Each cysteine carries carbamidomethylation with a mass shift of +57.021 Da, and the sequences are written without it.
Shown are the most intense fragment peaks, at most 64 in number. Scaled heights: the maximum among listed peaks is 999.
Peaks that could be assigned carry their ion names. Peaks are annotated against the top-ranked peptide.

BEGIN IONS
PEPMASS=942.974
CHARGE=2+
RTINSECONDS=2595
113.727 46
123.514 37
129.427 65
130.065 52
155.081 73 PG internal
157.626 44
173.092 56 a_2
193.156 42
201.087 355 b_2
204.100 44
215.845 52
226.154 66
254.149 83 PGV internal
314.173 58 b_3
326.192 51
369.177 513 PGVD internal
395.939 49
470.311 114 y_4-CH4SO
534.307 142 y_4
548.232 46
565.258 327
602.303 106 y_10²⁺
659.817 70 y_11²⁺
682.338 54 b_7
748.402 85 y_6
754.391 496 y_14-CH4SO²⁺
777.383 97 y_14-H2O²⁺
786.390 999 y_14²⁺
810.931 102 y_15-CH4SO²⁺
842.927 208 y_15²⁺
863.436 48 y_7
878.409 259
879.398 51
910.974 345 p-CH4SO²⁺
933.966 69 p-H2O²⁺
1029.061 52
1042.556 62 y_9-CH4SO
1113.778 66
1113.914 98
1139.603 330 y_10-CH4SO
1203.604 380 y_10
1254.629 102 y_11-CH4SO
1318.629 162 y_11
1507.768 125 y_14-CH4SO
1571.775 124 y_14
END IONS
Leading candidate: AELPGVDPDKDVDIM[Oxidation]VR
Est. probability: 90%
Molecular formula: C80H133N21O29S | Monoisotopic mass: 1883.9299 Da | Cleavages seen: 7 of 16 | Species: Mycobacterium tuberculosis

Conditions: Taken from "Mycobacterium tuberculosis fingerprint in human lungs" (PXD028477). Species in the dataset: Homo sapiens and Mycobacterium tuberculosis H37Rv. Conditions of this sample: material: exhaled breath condensate; extract: total protein, trypsin digest. The proteins were cleaved with trypsin. Mass spectrometer used: Q Exactive HF-X.